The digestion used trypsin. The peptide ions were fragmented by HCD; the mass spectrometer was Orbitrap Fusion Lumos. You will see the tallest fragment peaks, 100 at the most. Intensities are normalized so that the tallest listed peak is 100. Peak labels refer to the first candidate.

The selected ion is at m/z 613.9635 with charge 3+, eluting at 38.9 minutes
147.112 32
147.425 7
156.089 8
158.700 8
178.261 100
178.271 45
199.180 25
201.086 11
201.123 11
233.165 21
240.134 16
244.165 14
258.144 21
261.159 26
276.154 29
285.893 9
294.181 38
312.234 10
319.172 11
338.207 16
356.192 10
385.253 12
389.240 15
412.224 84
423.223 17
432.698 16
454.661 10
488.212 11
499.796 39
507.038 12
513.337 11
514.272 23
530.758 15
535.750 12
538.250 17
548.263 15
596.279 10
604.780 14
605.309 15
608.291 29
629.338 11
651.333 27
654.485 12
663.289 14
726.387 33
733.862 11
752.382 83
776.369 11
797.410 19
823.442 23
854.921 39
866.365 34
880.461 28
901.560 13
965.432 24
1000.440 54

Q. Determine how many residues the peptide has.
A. Residues: 15.

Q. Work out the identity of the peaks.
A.
ion	m/z
y6+	752.38
y14++	854.92
y2+	294.18
y1+	147.11
p-NH3+++	608.29
y5+	651.33
y13++	797.41
y4+	538.25
y3+	423.22
b9-H2O++	535.75
b8++	488.21

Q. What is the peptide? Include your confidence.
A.
1) MDKNKDDQITLDEFK (0.99)

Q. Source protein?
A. Visinin-like protein 1 (A0A096N8T0, Papio anubis), residues 230 to 244.

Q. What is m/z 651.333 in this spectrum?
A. The signal at m/z 651.333 is annotated y5+: the last 5 residues (LDEFK), charge 1+.